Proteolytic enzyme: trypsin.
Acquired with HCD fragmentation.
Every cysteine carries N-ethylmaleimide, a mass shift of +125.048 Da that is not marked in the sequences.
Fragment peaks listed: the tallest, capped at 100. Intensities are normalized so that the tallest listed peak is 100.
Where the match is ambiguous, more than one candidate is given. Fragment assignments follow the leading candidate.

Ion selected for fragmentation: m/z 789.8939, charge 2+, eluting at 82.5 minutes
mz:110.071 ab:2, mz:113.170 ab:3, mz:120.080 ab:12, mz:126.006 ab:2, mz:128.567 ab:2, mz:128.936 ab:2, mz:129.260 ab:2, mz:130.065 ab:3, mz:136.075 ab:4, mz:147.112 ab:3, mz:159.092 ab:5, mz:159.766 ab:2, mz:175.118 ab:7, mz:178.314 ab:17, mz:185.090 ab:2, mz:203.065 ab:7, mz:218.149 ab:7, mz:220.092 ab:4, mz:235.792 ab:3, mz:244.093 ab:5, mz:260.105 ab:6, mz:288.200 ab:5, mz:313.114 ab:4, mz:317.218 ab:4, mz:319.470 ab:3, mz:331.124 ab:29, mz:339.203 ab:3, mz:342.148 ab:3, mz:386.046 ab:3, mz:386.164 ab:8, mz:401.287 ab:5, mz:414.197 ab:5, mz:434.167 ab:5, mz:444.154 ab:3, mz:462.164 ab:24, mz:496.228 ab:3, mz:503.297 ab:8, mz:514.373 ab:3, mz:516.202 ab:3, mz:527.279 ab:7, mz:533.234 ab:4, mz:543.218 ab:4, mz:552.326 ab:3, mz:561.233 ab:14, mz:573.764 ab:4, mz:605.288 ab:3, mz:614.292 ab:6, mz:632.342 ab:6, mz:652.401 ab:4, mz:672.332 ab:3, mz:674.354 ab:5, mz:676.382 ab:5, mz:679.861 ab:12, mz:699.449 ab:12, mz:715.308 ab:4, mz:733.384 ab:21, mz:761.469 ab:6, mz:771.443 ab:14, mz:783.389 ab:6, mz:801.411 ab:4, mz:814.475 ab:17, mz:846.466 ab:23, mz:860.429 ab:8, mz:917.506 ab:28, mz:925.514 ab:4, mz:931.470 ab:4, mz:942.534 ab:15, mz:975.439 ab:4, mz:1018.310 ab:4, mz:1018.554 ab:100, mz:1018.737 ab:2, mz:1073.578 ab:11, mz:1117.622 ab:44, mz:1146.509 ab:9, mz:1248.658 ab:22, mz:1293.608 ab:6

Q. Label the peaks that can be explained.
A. y1+ = 147.11, y2+ = 218.15, y3+ = 317.22, y4+ = 503.30, y5+ = 632.34, y6+ = 733.38, y7+ = 846.47, y8+ = 917.51, y9+ = 1018.55, y10+ = 1117.62, y11+ = 1248.66, b2+ = 203.07, b3+ = 331.12, b4+ = 462.16, b5+ = 561.23, y12-H2O++ = 679.86, b3-H2O+ = 313.11, b4-H2O+ = 444.15, b5-H2O+ = 543.22, b7-H2O+ = 715.31, a4+ = 434.17, a5+ = 533.23, int(DQ) = 244.09, int(QM) = 260.11, imm(W) = 159.09

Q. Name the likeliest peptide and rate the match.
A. SDQMVTAITEWVAK
Certainty: secure

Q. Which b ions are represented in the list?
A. b2, b3, b4 and b5.

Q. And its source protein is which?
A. glucan 1,3-beta-glucosidase (FGENESH: predicted gene_6.116, A0A0K3CEI8, Rhodotorula toruloides), residues 309 to 322 (shared; other genes: 1).

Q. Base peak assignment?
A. The peak at m/z 1018.554 is the ion y9+, which here means the last 9 residues (TAITEWVAK), charge 1+.

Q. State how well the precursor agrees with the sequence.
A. Against the calculated m/z of 789.8952, the error is -1.7 ppm.